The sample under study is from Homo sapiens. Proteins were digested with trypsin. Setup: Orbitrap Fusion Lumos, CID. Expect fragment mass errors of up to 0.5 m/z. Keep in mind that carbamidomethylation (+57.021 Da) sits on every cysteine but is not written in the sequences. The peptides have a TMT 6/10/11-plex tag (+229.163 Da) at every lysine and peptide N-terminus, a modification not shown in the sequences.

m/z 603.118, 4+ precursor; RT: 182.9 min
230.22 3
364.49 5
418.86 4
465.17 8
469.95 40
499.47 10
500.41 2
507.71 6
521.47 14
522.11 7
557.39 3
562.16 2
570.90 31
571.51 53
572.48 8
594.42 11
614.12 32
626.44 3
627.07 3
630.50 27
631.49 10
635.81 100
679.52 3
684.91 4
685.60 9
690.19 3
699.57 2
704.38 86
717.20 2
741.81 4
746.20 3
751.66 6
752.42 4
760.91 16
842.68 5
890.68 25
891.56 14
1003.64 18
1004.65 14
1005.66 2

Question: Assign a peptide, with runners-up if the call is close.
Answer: LVGMPYLHEVLKPVISR
Estimated probability: 0.99
Alternatives: none close

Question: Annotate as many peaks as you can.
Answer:
465.17: y6²⁺
521.47: y7²⁺
704.38: y10²⁺
469.95: y10³⁺
760.91: y11²⁺
594.42: y13³⁺
499.47: b3
630.50: b4
1003.64: b7
684.91: b10²⁺
741.81: b11²⁺
614.12: b12³⁺
751.66: y11-H2O²⁺
699.57: a5
570.90: b8²⁺ or y8²⁺
635.81: y9²⁺ or b9²⁺
890.68: b6 or y13²⁺
500.41: b3 isotope
631.49: b4 isotope
1004.65: b7 isotope

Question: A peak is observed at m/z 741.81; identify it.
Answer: m/z 741.81 is identified as b11²⁺, representing the first 11 residues (LVGMPYLHEVL), charge 2+.

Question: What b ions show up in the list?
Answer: b3, b4, b7, b10, b11 and b12.

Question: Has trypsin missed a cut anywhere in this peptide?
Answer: No site was missed.

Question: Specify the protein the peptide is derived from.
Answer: RasGAP-activating-like protein 1 (RASAL1, O95294), residues 357 to 373.